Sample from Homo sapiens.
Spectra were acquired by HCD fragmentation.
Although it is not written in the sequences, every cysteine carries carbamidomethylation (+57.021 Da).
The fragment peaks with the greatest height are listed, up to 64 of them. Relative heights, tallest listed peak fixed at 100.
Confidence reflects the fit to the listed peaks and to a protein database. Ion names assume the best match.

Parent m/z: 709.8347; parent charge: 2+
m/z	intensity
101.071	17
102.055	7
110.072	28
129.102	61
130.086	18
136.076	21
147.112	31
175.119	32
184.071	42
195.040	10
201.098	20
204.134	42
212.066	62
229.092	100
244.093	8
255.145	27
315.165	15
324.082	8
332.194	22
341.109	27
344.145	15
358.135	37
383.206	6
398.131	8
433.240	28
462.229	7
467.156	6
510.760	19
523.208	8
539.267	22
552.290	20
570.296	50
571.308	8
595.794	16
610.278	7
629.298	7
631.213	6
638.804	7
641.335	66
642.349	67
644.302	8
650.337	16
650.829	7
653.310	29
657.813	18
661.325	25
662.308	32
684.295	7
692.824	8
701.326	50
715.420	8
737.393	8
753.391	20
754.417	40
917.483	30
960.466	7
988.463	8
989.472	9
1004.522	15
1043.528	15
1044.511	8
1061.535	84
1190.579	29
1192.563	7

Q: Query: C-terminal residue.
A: It is lysine (K).

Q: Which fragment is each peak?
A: Q immonium at 101.07; E immonium at 102.06; H immonium at 110.07; y1-18 at 129.10; y1-17 at 130.09; Y immonium at 136.08; y1 at 147.11; a2 at 201.10; y2 at 204.13; b2-17 at 212.07; b2 at 229.09; internal-NE at 244.09; y3-17 at 315.17; y3 at 332.19; b3-17 at 341.11; b3 at 358.14; b4-17 at 398.13; y4 at 433.24; y5-18 at 552.29; y5 at 570.30; y11^2+ at 595.79; y6 at 641.34; y12-17^2+ at 644.30; parent-17^2+ at 701.33; y7-17 at 737.39; y7 at 754.42; y8 at 917.48; y9 at 1004.52; y10-18 at 1043.53; y10-17 at 1044.51; y10 at 1061.54; y11 at 1190.58

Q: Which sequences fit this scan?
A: NNEGSYLAHTQGK
Conf.: 0.99
Alternative assignments: none

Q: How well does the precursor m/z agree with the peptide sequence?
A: Referenced to the computed m/z of 709.8366, the error is -2.6 ppm.

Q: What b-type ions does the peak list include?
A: b2 and b3.